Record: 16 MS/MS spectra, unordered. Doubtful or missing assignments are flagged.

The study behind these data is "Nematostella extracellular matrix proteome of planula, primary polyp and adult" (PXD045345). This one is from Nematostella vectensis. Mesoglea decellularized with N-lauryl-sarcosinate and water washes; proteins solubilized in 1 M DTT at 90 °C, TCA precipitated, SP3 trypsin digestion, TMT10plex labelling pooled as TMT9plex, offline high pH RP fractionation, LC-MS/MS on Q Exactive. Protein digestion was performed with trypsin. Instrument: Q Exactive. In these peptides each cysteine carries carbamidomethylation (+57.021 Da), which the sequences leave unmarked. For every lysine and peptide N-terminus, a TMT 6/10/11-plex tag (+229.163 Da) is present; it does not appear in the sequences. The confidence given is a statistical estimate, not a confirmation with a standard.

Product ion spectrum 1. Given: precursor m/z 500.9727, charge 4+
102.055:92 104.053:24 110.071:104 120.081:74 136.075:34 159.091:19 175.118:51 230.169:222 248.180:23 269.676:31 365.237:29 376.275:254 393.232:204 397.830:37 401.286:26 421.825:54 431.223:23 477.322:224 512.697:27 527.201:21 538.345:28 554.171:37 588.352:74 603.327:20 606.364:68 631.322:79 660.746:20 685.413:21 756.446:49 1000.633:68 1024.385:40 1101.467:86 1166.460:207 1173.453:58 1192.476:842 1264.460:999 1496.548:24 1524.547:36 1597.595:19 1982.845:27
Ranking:
* YPFGCCPDMETK with a potassium ion in place of a proton (+37.956 Da); the site is not settled [possible]
Peak assignments: {"1264.460": "b8", "376.275": "y1", "477.322": "y2", "230.169": "intact tag", "393.232": "b1", "102.055": "Imm-E", "120.081": "Imm-F", "588.352": "y3-H2O", "606.364": "y3", "1524.547": "b10", "136.075": "Imm-Y", "365.237": "a1", "104.053": "Imm-M", "1496.548": "a10"}

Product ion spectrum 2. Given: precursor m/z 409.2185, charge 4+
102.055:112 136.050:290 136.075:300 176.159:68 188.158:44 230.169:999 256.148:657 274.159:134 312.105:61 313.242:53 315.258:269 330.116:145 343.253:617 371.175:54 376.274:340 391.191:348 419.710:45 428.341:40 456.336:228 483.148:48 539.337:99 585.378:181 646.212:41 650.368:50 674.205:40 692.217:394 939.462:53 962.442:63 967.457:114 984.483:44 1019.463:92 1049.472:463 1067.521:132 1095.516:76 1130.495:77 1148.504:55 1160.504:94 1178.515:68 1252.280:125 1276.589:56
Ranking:
* LLESQEQYK plus a calcium ion in place of two protons (+37.947 Da), site not determined [probable]
Peak assignments: {"230.169": "intact tag", "343.253": "b1", "1049.472": "y6", "376.274": "y1", "136.075": "Imm-Y", "315.258": "a1", "456.336": "b2", "585.378": "b3", "1067.521": "a7", "967.457": "b6", "102.055": "Imm-E", "539.337": "y2", "1160.504": "y7-H2O", "1095.516": "b7", "1178.515": "y7", "962.442": "y5", "939.462": "a6", "650.368": "y3-NH3", "428.341": "a2"}

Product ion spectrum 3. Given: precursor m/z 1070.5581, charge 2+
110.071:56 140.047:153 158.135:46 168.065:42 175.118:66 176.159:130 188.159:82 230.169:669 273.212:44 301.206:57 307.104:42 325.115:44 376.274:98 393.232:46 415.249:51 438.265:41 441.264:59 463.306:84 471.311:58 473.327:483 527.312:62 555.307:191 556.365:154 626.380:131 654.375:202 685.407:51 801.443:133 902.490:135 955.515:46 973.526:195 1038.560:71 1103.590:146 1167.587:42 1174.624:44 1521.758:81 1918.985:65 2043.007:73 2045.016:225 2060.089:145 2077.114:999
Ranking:
* AHSGGIYGLSWSDDSK isolated at M+2 [possible]
Peak assignments: {"230.169": "intact tag", "376.274": "y1", "463.306": "y2", "301.206": "b1", "110.071": "Imm-H", "273.212": "a1", "438.265": "b2"}

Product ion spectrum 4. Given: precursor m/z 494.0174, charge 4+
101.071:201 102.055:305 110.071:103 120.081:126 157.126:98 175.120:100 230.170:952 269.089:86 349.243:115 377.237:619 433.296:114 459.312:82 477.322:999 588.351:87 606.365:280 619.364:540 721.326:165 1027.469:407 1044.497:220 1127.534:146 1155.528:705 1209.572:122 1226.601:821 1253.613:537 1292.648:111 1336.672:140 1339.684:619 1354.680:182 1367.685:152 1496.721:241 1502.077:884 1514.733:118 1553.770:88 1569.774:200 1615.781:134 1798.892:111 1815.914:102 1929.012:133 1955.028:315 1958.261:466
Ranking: unknown

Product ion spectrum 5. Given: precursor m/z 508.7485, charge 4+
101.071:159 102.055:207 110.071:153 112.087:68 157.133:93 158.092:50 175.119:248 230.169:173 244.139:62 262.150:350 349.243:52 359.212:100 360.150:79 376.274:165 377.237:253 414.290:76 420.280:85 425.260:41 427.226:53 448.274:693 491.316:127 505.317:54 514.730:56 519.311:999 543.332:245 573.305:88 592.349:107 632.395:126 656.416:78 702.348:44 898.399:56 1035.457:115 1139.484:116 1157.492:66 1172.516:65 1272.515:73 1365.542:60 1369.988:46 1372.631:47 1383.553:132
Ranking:
* FAAIQDEVLQCLDSR with a calcium ion in place of two protons (+37.947 Da) (unlocalised) [probable]
Peak assignments: {"519.311": "b3", "448.274": "b2", "262.150": "y2", "377.237": "b1", "175.119": "y1", "102.055": "Imm-E", "230.169": "intact tag", "101.071": "Imm-Q", "1383.553": "y11-NH3", "491.316": "a3", "632.395": "b4", "1139.484": "y9-H2O", "420.280": "a2", "1272.515": "y10", "112.087": "Imm-R-NH3", "1157.492": "y9", "244.139": "y2-H2O", "514.730": "y8++", "349.243": "a1", "158.092": "y1-NH3"}

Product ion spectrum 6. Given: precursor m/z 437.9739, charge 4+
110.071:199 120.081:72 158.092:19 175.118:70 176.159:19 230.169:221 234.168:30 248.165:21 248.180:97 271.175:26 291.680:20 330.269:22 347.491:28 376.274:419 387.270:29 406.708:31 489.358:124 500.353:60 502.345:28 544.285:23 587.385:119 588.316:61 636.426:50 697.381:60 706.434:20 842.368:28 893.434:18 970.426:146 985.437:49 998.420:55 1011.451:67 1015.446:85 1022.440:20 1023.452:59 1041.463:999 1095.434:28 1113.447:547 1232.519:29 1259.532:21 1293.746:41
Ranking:
* GCSQGLQDFIK, carrying a calcium ion in place of two protons (+37.947 Da) at an undetermined site [possible]
Peak assignments: {"1113.447": "b8", "376.274": "y1", "230.169": "intact tag", "489.358": "y2", "120.081": "Imm-F", "636.426": "y3", "1095.434": "b8-H2O", "544.285": "y7++"}

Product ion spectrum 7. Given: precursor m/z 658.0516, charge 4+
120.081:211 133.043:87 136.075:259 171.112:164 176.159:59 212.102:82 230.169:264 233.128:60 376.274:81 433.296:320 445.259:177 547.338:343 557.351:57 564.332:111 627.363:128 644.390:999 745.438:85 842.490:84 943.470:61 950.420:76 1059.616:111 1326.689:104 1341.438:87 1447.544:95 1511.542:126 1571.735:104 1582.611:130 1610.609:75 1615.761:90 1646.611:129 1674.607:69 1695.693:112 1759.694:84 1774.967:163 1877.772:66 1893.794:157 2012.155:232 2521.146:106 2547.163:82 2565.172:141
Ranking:
* AGSFM(+15.99)CDCEIGYLPTPNGK plus a calcium ion in place of two protons (+37.947 Da), site not determined [probable]
Peak assignments: {"644.390": "y4", "547.338": "y3", "433.296": "y2", "230.169": "intact tag", "136.075": "Imm-Y", "120.081": "Imm-F", "445.259": "b3", "171.112": "internal-IG", "1646.611": "a12", "627.363": "y4-NH3", "1511.542": "b11", "1447.544": "b11-CH4SO", "133.043": "Imm-C(cam)", "1341.438": "b9", "745.438": "y5", "842.490": "y6", "212.102": "internal-PN", "376.274": "y1", "1610.609": "b12-CH4SO", "1674.607": "b12"}

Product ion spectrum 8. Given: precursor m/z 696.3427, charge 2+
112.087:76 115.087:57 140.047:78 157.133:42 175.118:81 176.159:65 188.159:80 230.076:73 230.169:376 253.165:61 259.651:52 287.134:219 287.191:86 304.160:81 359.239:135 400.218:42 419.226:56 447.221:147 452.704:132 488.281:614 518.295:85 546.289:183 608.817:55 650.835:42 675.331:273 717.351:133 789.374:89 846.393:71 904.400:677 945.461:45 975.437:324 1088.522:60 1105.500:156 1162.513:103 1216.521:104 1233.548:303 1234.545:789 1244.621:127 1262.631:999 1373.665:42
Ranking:
* GCVENDAIRE [confident]
Peak assignments: {"904.400": "b6", "488.281": "y4", "230.169": "intact tag", "975.437": "b7", "675.331": "b4", "287.134": "y2-NH3", "546.289": "b3", "1105.500": "y9", "447.221": "b2", "717.351": "y6", "1244.621": "b9", "789.374": "b5", "287.191": "b1", "518.295": "a3", "304.160": "y2", "112.087": "Imm-R-NH3", "230.076": "internal-ND", "846.393": "y7", "1088.522": "b8", "419.226": "a2", "945.461": "y8", "400.218": "y3-NH3"}

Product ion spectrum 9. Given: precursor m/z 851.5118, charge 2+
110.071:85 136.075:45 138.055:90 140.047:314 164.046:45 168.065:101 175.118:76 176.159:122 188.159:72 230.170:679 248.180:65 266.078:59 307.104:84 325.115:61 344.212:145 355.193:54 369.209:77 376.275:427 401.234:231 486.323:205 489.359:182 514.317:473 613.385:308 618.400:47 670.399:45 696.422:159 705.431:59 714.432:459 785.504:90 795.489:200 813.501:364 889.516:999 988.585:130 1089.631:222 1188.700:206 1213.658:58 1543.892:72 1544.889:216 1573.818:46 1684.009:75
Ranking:
* NGISLTLP(+15.99)DGLK [likely]
Peak assignments: {"230.170": "intact tag", "514.317": "b3", "714.432": "b5", "376.275": "y1", "401.234": "b2", "1188.700": "y9", "486.323": "a3", "489.359": "y2", "696.422": "b5-H2O", "344.212": "b1", "988.585": "y7", "1213.658": "b10"}

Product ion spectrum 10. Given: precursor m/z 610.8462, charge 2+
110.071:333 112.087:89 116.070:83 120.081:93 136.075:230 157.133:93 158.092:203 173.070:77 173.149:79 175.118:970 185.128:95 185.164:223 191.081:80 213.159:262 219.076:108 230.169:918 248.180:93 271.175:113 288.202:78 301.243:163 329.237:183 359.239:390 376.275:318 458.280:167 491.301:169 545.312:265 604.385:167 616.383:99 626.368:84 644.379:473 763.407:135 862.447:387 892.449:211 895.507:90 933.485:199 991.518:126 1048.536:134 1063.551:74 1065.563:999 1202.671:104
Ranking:
* VESVW(+31.99)ALR [probable]
Peak assignments: {"175.118": "y1", "230.169": "intact tag", "644.379": "b4", "359.239": "y3", "862.447": "b5", "545.312": "b3", "892.449": "y7", "158.092": "y1-NH3", "933.485": "b6", "329.237": "b1", "458.280": "b2", "301.243": "a1", "763.407": "y6", "271.175": "y2-NH3", "616.383": "a4", "185.128": "internal-AL", "157.133": "internal-AL-CO", "112.087": "Imm-R-NH3", "626.368": "b4-H2O", "288.202": "y2"}

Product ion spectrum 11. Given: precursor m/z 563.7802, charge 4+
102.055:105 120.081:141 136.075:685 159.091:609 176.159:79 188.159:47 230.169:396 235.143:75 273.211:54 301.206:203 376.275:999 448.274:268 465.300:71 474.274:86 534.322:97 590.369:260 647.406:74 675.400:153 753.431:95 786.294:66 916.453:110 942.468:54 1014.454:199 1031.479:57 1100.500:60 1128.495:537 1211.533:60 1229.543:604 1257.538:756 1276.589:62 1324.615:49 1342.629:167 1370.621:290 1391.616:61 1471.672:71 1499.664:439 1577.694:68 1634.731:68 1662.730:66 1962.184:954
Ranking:
* AFNLWDNELEYVDK plus a calcium ion in place of two protons (+37.947 Da), site not determined [probable]
Peak assignments: {"376.275": "y1", "1257.538": "b8", "136.075": "Imm-Y", "159.091": "Imm-W", "1229.543": "a8", "1128.495": "b7", "1499.664": "b10", "230.169": "intact tag", "1370.621": "b9", "448.274": "b2", "590.369": "y3", "301.206": "b1", "1014.454": "b6", "1342.629": "a9", "675.400": "b4", "120.081": "Imm-F", "102.055": "Imm-E", "534.322": "a3", "753.431": "y4", "474.274": "y2-NH3", "647.406": "a4", "1471.672": "a10", "1577.694": "y10", "1634.731": "a11", "1662.730": "b11", "1391.616": "y9", "1100.500": "a7", "273.211": "a1"}

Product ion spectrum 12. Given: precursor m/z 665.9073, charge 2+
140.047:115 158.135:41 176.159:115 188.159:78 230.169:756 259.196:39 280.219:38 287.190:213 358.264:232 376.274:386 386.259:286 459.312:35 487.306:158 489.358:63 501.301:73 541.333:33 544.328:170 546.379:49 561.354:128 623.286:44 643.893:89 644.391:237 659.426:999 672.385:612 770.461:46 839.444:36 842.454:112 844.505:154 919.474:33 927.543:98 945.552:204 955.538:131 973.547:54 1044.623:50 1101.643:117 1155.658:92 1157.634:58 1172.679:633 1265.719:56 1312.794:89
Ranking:
* GVTGQP(+15.99)GLK [probable]
Peak assignments: {"659.426": "y4", "230.169": "intact tag", "672.385": "b5", "376.274": "y1", "386.259": "b2", "644.391": "a5", "358.264": "a2", "287.190": "b1", "945.552": "y7", "544.328": "b4", "487.306": "b3", "844.505": "y6", "955.538": "b8", "842.454": "b7", "927.543": "y7-H2O", "489.358": "y2", "1044.623": "y8", "546.379": "y3", "770.461": "y5-NH3", "259.196": "a1", "459.312": "a3"}

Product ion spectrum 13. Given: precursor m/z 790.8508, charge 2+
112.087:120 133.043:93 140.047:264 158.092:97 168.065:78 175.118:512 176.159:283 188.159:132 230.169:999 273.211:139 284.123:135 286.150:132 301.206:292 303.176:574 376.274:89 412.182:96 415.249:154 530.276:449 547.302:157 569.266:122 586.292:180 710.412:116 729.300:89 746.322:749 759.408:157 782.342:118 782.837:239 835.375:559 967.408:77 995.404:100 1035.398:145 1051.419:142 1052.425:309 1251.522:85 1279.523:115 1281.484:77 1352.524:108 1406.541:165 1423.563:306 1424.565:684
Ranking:
* ANDW(+3.99)DCPGEQR [probable]
Peak assignments: {"230.169": "intact tag", "746.322": "y6", "303.176": "y2", "835.375": "b5", "175.118": "y1", "530.276": "b3", "301.206": "b1", "586.292": "y5", "415.249": "b2", "1051.419": "y8", "273.211": "a1", "284.123": "internal-PGE", "286.150": "y2-NH3", "569.266": "y5-NH3", "112.087": "Imm-R-NH3", "782.342": "prec-NH3++", "995.404": "b6", "158.092": "y1-NH3", "412.182": "internal-PGEQ", "133.043": "Imm-C(cam)", "729.300": "y6-NH3", "967.408": "a6"}

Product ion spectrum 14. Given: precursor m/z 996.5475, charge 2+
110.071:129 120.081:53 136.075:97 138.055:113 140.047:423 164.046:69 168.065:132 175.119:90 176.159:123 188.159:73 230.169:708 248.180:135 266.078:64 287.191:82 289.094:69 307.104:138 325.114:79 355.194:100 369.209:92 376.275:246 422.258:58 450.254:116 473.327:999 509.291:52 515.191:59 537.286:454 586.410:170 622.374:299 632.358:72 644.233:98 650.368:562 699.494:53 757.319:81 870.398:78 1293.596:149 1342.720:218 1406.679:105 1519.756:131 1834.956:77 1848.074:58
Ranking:
* GYSIPQCQ(+0.98)ELLPK [possible]
* GYSIPQ(+0.98)CQELLPK [possible]
Peak assignments (best match): {"473.327": "y2", "230.169": "intact tag", "650.368": "b4", "537.286": "b3", "622.374": "a4", "376.275": "y1", "1342.720": "y9", "586.410": "y3", "1293.596": "b9", "1519.756": "b11", "450.254": "b2", "1406.679": "b10", "644.233": "internal-PQCQ(+0.98)E", "136.075": "Imm-Y", "287.191": "b1", "757.319": "internal-PQCQ(+0.98)EL", "632.358": "b4-H2O", "289.094": "internal-QC", "515.191": "internal-PQCQ(+0.98)", "422.258": "a2", "699.494": "y4", "509.291": "a3"}

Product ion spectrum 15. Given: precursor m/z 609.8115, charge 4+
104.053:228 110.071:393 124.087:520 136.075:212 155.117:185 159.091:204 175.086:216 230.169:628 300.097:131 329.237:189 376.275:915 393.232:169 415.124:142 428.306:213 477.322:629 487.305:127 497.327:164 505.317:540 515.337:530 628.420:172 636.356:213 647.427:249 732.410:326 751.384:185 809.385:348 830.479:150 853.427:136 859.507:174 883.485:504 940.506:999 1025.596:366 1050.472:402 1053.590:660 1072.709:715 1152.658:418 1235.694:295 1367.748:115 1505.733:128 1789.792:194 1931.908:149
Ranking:
* VVSLSDSSGTVYDPDGITK, carrying a calcium ion in place of two protons (+37.947 Da) at an undetermined site [probable]
Peak assignments: {"376.275": "y1", "477.322": "y2", "230.169": "intact tag", "515.337": "b3", "647.427": "y4", "428.306": "b2", "136.075": "Imm-Y", "1789.792": "b15", "329.237": "b1", "859.507": "y6", "628.420": "b4", "497.327": "b3-H2O", "830.479": "b6"}

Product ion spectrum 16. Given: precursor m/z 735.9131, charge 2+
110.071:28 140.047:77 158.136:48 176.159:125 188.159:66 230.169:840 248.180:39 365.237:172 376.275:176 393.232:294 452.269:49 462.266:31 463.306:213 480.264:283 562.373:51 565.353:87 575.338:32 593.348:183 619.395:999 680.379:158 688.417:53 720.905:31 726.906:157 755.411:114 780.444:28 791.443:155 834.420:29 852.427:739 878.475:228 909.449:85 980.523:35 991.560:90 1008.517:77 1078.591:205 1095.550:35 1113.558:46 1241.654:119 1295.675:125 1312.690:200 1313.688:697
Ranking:
* YSLSGN(+0.98)GVSK [confident]
Peak assignments: {"619.395": "y4", "230.169": "intact tag", "852.427": "b6", "393.232": "b1", "480.264": "b2", "878.475": "y7", "463.306": "y2", "1078.591": "y9", "593.348": "b3", "376.275": "y1", "365.237": "a1", "680.379": "b4", "726.906": "prec-H2O++", "791.443": "y6", "991.560": "y8", "565.353": "a3", "909.449": "b7", "1008.517": "b8", "562.373": "y3", "452.269": "a2", "980.523": "a8", "1095.550": "b9", "575.338": "b3-H2O", "834.420": "b6-H2O"}